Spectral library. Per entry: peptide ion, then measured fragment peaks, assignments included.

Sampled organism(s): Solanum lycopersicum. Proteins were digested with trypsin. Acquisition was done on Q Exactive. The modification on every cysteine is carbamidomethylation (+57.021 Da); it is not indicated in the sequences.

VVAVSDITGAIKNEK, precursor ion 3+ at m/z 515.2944
[110.07,67]
[120.08,76]
[129.10,276] y1-H2O
[130.09,30] y1-NH3
[136.08,34]
[143.12,668] internal VA-CO
[147.10,26]
[147.11,102] y1
[171.11,373] internal VA
[171.13,34]
[171.15,999] a2
[173.13,27]
[175.12,77]
[183.11,24]
[187.14,25] internal IT-CO
[199.14,411] b2
[200.14,133]
[201.12,91]
[202.08,34]
[203.07,70] internal SD
[215.14,37] internal IT
[228.13,59]
[230.11,89] internal TGA
[240.13,23]
[242.15,23] internal GAI
[244.17,122]
[258.14,65] y2-H2O
[270.18,110] b3
[284.12,27] internal VSD-H2O
[288.16,24]
[302.14,98] internal VSD
[315.20,26]
[316.15,73] internal SDI
[343.20,29] y6-NH3++
[355.16,31]
[373.17,167] y3-NH3
[387.19,30] internal DITG
[390.20,141] y3
[417.20,33] internal SDIT
[430.74,37] y8++
[486.26,26]
[487.79,31]
[518.29,204] y4
[559.36,35]
[586.37,38]
[588.32,196] y11++
[590.29,65]
[631.37,98] y5
[637.85,75] y12++
[663.89,31]
[673.37,59] y13++
[702.41,68] y6
[714.38,30] y14-NH3++
[715.40,36]
[731.41,34]
[742.41,32] y7-NH3
[759.44,352] y7
[802.44,133]
[843.46,37] y8-NH3
[860.48,546] y8
[973.56,132] y9
[1088.60,57] y10
[1158.60,23] y11-NH3
[1175.62,270] y11
Certainty: very strong, 99%

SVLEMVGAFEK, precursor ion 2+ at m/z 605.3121
[110.07,67]
[114.09,52]
[120.08,525] imm(F)
[129.10,162] y1-H2O
[130.09,41] y1-NH3
[136.08,80]
[142.33,38]
[147.11,56] y1
[156.08,59]
[159.09,170]
[159.11,999] a2
[175.12,64]
[187.11,529] b2
[197.13,50]
[199.18,55]
[215.14,168] internal LE-CO
[227.11,42]
[243.13,319] internal LE
[258.14,54] y2-H2O
[268.17,44]
[276.16,55] y2
[300.19,49] b3
[359.17,84] internal MVGA
[374.17,50] internal LEM
[423.23,305] y3
[488.22,51]
[551.29,394] y5
[650.35,258] y6
[781.39,369] y7
[910.43,245] y8
[1023.51,224] y9
Certainty: very strong, 99%

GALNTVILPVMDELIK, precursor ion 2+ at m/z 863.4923
[120.08,107]
[131.07,48]
[136.08,76]
[198.09,57] internal NT-H2O
[201.12,108] internal TV
[216.10,102] internal NT
[226.20,70]
[228.13,231] internal LN
[229.12,62]
[242.15,95] b3
[296.20,84]
[311.17,216] internal LNT-H2O
[315.17,56] internal NTV
[328.17,52] internal PVM
[329.18,79] internal LNT
[410.24,73]
[439.23,88] b5-H2O
[443.19,83] internal PVMD
[457.24,68] b5
[502.32,98] y4
[511.29,79]
[538.30,106] b6-H2O
[539.28,103] b6-NH3
[572.24,96] internal PVMDE
[617.35,73] y5
[652.37,62] b7-NH3
[685.33,354] internal PVMDEL
[748.39,105] y6
[798.41,274]
[911.49,89]
[944.51,999] y8
[1057.60,464] y9
[1086.58,91]
[1087.61,100]
[1170.68,779] y10
[1269.75,205] y11
[1370.79,74] y12
[1371.81,89]
Certainty: very strong, 99%

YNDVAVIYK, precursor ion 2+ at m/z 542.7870
[119.05,59]
[120.08,51]
[129.10,124] y1-H2O
[130.09,81] y1-NH3
[136.08,999] imm(Y)
[147.04,46]
[147.11,107] y1
[158.09,11]
[171.11,62] internal VA
[175.12,37]
[181.10,16]
[185.13,36]
[186.12,12]
[187.11,28] internal DV-CO
[191.08,27]
[199.11,11]
[201.12,16]
[204.14,28]
[213.16,16] internal VI
[215.10,16] internal DV
[221.09,42]
[230.08,29] internal ND
[233.09,144]
[249.16,29]
[250.12,33] a2
[261.09,60] b2-NH3
[270.18,27] internal VAV
[272.17,12]
[278.11,74] b2
[284.20,55] internal AVI
[286.14,77] internal DVA
[292.17,14] y2-H2O
[310.18,160] y2
[329.15,35] internal NDV
[376.12,43] b3-NH3
[383.16,31]
[385.21,84] internal DVAV
[393.14,66] b3
[400.18,57] internal NDVA
[423.26,104] y3
[429.18,32]
[447.19,60]
[458.30,52]
[482.23,13]
[498.29,32]
[499.25,34]
[522.33,53] y4
[531.29,28]
[569.76,28]
[593.37,134] y5
[602.33,65]
[611.80,15]
[612.31,31]
[662.33,13]
[675.83,11]
[692.43,50] y6
[715.41,13]
[765.42,40]
[807.47,81] y7
[829.45,29]
[900.49,30]
[904.49,14]
[921.51,77] y8
[971.53,14]
Certainty: very strong, 99%

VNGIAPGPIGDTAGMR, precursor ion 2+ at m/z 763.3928
[118.31,19]
[120.08,31]
[129.10,66]
[136.08,23]
[141.10,18]
[147.11,25]
[155.08,22] internal PG
[171.11,31] internal GI
[172.07,32] internal NG
[175.12,68] y1
[197.09,20] b2-NH3
[214.12,78] b2
[250.12,18]
[257.16,19]
[271.14,294] b3
[285.15,107] internal NGI
[299.17,26]
[338.22,40]
[339.17,57]
[339.20,60] internal GIAP
[342.18,24]
[356.19,120] internal NGIA
[356.23,32] a4
[366.22,22] b4-H2O
[384.22,27] b4
[410.25,27]
[459.73,30]
[535.27,162] y5
[536.27,187] y11++
[571.78,79] y12++
[707.32,164] y7
[820.39,26] y8
[917.44,102] y9
[974.47,157] y10
[1071.52,999] y11
[1071.76,33]
[1142.56,307] y12
[1312.67,34] y14
Certainty: very strong, 99%